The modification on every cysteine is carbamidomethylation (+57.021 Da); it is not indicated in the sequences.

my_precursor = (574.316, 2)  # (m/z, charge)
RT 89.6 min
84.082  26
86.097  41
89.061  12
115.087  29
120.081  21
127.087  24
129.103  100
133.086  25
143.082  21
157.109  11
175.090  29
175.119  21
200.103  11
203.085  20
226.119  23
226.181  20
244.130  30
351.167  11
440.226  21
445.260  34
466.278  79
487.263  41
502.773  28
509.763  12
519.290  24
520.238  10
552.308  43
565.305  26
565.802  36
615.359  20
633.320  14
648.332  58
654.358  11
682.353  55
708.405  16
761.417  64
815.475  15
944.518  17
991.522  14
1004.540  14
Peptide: RPADLEPPPR (0.90)
Formula: C50H82N16O15
Calculated mass: 1146.6146 Da
Matched intensity: 33%
Backbone bonds with an ion: 4 of 9
From protein: Transcriptional regulator, LuxR family (NITINOP_1144, A0A0S4KP28)
Position in protein: 12-21
Species: Candidatus Nitrospira
Assignments: 86.10 Imm-L/I | 157.11 y(1)-H2O | 175.12 y(1) | 440.23 b(4) | 466.28 y(4) | 487.26 b(9)(2+) | 565.31 p-H2O(2+) | 565.80 p-NH3(2+) | 654.36 a(6) | 682.35 b(6) | 708.41 y(6) | 991.52 y(9)

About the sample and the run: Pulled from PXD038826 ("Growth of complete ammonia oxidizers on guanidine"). The sample is from Candidatus Nitrospira inopinata. The protein sample was treated with trypsin for digestion. Mass spectrometer Q Exactive HF, fragmentation HCD.